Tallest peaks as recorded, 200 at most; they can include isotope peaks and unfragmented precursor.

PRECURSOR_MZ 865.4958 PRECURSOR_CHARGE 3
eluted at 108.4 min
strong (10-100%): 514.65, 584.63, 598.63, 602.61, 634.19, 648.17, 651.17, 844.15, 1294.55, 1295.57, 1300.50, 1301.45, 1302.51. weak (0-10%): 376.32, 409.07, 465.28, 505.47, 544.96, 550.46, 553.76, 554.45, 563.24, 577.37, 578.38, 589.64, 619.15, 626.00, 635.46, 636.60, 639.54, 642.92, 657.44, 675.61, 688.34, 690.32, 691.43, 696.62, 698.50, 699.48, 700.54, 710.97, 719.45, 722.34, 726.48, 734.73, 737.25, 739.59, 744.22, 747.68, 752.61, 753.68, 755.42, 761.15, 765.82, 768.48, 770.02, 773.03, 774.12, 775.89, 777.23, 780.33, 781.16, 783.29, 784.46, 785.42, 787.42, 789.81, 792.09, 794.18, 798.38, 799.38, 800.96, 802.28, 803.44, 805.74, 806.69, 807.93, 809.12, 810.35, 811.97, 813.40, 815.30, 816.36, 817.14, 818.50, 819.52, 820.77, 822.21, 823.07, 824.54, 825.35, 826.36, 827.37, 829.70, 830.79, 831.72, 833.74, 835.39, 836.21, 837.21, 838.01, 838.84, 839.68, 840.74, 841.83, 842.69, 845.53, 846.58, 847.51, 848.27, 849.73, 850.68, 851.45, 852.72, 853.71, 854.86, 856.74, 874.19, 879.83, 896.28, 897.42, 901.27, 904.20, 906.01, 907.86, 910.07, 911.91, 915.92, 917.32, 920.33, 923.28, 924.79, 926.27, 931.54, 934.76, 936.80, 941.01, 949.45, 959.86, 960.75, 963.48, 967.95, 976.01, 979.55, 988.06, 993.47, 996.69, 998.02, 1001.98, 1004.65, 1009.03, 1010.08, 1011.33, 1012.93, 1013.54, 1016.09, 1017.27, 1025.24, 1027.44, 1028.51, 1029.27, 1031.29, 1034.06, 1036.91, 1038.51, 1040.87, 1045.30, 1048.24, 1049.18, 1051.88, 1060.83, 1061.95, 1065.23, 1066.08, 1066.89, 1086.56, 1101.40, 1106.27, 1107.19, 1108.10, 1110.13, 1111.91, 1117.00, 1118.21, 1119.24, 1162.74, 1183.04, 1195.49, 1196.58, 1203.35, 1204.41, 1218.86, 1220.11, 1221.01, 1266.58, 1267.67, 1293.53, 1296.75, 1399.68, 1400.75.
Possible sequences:
  [TMT6plex]-TQK[TMT6plex]PNPAVPPPLSSSPLYSR (confidence 99%)
Chemical formula: C112[13C]8H194N28[15N]2O33
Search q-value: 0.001
Protein: GATOR1 complex protein DEPDC5 (DEPDC5, O75140)
Location: 819-838
Organism: Homo sapiens
Neutral mass: 2593.466 Da
Order not fixed by the main ion series: T1-N5, P6-A7, P10-L12, S14-R20
Fragment annotation:
- 809.12: y7
- 896.28: y8 +S
- 1203.35: y11 +PPL
- 602.61: y11++
- 1300.50: y12 +P
- 651.17: y12++
- 514.65: b5++
- 1195.49: b7 +PA
- 598.63: b7++
- 1294.55: b8 +V
- 648.17: b8++
- 849.73: b12++
- 1266.58: a8
- 897.42: y8 iso1
- 1204.41: y11 iso1
- 1295.57: b8 iso1
- 1301.45: y12 iso1

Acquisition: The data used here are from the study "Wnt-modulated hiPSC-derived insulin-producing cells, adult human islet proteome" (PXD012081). The sample is from Homo sapiens. Conditions of this sample: run type: fraction series; material: hiPSC-derived pancreatic endocrine cells and adult pancreatic islets (mixed in TMT pool); extract: basic pH reversed-phase peptide fraction. The protease here was trypsin. Fragment spectra were generated by CID and measured on Orbitrap Fusion. MS2 resolution: low (0.5 m/z tolerance).